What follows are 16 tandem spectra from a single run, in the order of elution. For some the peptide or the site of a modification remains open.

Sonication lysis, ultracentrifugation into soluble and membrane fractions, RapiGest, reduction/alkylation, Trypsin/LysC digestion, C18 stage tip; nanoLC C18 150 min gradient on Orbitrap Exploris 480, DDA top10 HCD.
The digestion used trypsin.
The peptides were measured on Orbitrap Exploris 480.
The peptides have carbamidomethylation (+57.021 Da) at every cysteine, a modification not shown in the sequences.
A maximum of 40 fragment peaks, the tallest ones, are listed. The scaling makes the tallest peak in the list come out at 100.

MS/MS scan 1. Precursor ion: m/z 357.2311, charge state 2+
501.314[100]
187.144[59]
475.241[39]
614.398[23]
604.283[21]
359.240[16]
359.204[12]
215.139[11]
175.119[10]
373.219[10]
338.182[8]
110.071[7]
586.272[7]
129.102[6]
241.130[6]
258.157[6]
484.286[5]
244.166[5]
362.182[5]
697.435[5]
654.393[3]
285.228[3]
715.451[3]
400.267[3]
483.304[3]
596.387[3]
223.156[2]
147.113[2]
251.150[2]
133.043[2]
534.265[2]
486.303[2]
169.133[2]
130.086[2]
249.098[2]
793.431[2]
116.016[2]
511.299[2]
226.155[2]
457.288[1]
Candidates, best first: unknown
Observed mass: 712.448 Da

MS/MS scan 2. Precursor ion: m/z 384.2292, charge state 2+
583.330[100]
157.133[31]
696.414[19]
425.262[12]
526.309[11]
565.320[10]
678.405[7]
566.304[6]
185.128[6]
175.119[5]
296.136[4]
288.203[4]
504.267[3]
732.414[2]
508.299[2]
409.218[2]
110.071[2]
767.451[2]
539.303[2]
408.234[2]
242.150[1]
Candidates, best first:
* ALGTHIR: 0.98
PTMs: none
Elemental formula: C33H58N12O9
Bonds covered: 6 of 6
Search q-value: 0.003
Observed mass: 766.444 Da
Matched peaks: immonium H 110.071; a2 157.133; y1 175.119; b2 185.128; b3 242.150; y2 288.203; GTH internal 296.136; y3-NH3 408.234; LGTH internal 409.218; y3 425.262; y4-H2O 508.299; y4 526.309; y5-H2O 565.320; y5-NH3 566.304; y5 583.330; y6-H2O 678.405; y6 696.414; precursor 767.451

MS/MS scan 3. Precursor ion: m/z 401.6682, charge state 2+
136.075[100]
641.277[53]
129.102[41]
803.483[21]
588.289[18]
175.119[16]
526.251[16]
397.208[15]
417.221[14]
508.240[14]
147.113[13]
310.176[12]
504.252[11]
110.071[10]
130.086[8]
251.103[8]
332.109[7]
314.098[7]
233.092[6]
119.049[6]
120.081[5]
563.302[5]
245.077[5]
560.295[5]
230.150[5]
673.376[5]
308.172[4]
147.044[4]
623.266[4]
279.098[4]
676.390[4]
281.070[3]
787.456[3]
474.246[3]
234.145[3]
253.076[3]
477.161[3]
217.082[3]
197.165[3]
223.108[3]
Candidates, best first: no peptide assigned
Observed mass: 801.322 Da

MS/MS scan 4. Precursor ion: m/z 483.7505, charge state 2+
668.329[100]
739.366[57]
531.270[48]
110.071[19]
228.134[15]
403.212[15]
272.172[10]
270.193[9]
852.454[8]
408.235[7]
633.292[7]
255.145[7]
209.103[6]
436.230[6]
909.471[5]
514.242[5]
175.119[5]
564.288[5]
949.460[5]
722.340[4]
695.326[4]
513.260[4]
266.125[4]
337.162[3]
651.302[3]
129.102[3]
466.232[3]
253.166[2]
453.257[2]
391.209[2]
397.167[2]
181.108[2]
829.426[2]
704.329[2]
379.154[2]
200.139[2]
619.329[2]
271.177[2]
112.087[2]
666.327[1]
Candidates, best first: none found
Observed mass: 965.486 Da

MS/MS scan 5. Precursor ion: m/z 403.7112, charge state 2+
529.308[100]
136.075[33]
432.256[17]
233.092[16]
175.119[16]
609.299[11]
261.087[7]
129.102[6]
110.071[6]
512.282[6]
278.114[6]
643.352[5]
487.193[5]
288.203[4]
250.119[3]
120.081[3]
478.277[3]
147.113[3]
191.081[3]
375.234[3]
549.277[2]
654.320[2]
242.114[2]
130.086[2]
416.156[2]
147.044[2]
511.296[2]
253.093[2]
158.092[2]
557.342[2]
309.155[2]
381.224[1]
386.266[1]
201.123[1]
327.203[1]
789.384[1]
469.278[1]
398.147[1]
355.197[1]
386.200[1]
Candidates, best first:
* YNPGSLR: 0.98
PTMs: none
Elemental formula: C35H55N11O11
Bonds covered: 6 of 6
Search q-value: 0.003
Observed mass: 805.408 Da
Matched peaks: immonium Y 136.075; y1-NH3 158.092; y1 175.119; SL internal 201.123; PGS internal 242.114; a2 250.119; b2-NH3 261.087; b2 278.114; y2 288.203; PGSL internal 355.197; y3 375.234; y4 432.256; y5-H2O 511.296; y5-NH3 512.282; y5 529.308; y6 643.352

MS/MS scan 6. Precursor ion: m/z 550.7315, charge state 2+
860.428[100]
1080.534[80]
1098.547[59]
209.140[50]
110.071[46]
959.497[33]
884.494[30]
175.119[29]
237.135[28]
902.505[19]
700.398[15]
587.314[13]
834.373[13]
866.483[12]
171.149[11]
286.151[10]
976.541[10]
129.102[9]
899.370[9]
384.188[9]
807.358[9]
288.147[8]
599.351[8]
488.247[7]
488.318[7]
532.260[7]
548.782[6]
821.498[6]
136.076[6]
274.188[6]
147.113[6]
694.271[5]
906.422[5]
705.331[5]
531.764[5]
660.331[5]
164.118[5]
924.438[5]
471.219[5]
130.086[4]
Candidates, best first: no reliable match
Observed mass: 1099.448 Da

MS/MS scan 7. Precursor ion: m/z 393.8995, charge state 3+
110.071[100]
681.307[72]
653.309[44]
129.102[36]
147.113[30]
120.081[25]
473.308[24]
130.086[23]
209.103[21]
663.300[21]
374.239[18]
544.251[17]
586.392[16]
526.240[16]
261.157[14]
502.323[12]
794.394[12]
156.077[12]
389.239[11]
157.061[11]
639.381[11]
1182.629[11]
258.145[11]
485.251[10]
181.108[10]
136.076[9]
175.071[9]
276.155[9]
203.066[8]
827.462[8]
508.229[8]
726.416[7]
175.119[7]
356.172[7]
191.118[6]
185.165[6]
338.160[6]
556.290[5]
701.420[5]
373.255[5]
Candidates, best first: unidentified
Observed mass: 1178.677 Da

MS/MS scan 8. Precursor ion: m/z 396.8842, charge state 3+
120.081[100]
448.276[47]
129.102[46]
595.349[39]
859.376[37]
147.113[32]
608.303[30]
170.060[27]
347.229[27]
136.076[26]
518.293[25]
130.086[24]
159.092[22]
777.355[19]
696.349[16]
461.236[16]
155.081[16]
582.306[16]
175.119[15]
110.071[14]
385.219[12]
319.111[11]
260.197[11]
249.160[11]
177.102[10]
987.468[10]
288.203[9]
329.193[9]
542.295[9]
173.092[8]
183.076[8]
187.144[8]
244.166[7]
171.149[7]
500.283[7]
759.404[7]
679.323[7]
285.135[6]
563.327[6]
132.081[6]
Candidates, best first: unassigned
Observed mass: 1187.631 Da

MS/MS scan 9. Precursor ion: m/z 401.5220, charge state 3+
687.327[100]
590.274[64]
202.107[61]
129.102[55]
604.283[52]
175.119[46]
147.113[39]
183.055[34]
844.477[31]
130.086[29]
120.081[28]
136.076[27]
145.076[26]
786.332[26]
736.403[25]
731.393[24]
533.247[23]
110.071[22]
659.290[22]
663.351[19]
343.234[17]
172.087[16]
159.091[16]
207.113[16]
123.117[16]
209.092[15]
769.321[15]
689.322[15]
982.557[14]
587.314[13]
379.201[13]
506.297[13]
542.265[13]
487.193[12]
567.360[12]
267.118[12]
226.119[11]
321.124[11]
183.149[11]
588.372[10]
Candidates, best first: no confident match
Observed mass: 1201.544 Da

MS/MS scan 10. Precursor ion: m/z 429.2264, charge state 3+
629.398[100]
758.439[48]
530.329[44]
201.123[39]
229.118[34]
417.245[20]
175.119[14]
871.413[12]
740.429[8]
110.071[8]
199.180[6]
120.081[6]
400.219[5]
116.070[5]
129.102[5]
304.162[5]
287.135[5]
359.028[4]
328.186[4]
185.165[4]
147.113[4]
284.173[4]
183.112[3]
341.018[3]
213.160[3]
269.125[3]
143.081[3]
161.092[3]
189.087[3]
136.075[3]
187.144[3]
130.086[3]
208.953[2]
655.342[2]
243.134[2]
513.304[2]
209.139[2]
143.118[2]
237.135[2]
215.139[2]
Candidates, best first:
* STLISEELEHK: 0.65
Observed mass: 1284.657 Da
Matched peaks: immonium H 110.071; y1-H2O 129.102; y1-NH3 130.086; y1 147.113; a2 161.092; b2 189.087; y2 284.173; y5 655.342; y7 871.413

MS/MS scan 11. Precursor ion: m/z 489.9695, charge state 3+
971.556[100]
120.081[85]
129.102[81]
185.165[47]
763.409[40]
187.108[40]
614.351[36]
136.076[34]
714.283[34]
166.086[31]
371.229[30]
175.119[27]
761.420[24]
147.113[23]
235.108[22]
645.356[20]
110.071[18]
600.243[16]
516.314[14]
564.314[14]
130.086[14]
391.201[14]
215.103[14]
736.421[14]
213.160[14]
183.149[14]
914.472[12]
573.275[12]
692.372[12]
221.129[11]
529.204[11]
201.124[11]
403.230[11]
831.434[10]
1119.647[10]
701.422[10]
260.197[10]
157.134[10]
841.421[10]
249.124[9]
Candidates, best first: unknown
Observed mass: 1466.887 Da

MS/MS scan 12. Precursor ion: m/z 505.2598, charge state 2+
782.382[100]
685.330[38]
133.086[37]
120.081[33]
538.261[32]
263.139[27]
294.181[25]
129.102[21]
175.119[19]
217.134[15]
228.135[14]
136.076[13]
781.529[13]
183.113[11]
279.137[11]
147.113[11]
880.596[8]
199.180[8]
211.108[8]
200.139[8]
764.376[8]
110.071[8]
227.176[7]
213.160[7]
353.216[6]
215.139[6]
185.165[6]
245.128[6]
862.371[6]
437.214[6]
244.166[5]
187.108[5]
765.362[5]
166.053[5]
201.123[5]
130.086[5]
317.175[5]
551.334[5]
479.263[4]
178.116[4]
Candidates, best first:
* LNPFTFDR: 0.95
PTMs: none
Elemental formula: C47H68N12O13
Bonds covered: 5 of 7
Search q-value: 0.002
Observed mass: 1008.505 Da
Matched peaks: immonium F 120.081; y1 175.119; a2 200.139; b2-NH3 211.108; PF-CO internal 217.134; b2 228.135; PF internal 245.128; y3 437.214; y4 538.261; y5 685.330; y6-H2O 764.376; y6-NH3 765.362; y6 782.382

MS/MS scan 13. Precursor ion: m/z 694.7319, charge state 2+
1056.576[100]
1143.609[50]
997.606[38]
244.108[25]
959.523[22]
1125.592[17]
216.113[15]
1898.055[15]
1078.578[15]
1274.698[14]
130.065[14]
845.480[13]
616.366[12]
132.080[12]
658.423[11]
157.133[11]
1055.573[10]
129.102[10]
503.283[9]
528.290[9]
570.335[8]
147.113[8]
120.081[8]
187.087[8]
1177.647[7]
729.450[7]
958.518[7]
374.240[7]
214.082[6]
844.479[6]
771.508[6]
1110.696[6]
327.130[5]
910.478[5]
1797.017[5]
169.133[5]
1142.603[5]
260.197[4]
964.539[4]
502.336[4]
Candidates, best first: none found
Observed mass: 1387.449 Da
Part of the spectrum fits: AITDNLSEKLPELGVTILR, 3+, precursor 694.73. Ions: y4 502.336; y6 658.423; y7 771.508; y9 997.606; y16 1797.017; y17 1898.055

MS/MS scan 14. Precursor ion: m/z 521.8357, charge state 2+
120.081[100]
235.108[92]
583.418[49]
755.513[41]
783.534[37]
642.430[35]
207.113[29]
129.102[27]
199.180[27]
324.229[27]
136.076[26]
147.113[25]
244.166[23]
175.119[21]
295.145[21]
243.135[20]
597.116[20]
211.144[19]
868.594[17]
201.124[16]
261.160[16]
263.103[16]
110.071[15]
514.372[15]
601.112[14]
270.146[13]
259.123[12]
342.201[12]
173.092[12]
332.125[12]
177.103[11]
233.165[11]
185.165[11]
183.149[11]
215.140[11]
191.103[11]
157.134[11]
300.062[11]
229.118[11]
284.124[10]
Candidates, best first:
* SSLLQILLR: 0.95
PTMs: none
Elemental formula: C47H87N13O13
Bonds covered: 5 of 8
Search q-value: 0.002
Observed mass: 1041.657 Da
Matched peaks: y1 175.119; b3-H2O 270.146; y4 514.372; y5 642.430; y6 755.513; y7 868.594

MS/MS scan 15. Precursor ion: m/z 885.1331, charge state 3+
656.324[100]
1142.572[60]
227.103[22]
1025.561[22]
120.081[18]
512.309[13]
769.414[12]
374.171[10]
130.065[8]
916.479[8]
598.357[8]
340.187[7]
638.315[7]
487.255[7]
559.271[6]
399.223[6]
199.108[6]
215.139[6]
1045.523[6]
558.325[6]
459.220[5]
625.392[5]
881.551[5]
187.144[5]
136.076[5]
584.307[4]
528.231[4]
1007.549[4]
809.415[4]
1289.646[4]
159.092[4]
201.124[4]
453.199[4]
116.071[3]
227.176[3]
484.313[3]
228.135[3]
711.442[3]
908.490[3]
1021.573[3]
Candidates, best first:
* TIVQGVLDQAPELFPEFLPPEEGK: 0.90
PTMs: none
Elemental formula: C123H189N27O38
Bonds covered: 11 of 23
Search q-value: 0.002
Observed mass: 2652.377 Da
Matched peaks: immonium F 120.081; a2 187.144; PE-CO internal 199.108; b2 215.139; PE internal 227.103; VQ internal 228.135; PEL internal 340.187; FPE internal 374.171; PPEE internal 453.199; PELF internal 487.255; y5 559.271; PELFP internal 584.307; b6 598.357; y6-H2O 638.315; y6 656.324; b7 711.442; y7 769.414; y8 916.479; b10-H2O 1007.549; b10 1025.561; y9 1045.523; y10 1142.572; y11 1289.646

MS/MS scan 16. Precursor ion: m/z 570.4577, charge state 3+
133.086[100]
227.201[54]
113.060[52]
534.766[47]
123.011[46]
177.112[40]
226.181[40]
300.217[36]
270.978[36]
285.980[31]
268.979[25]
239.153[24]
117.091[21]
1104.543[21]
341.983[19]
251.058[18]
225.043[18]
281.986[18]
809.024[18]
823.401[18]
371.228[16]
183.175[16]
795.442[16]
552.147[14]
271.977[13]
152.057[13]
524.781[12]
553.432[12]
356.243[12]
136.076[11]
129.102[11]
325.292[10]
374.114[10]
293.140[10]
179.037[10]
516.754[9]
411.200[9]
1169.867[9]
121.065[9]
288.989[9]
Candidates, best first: no reliable match
Observed mass: 1708.351 Da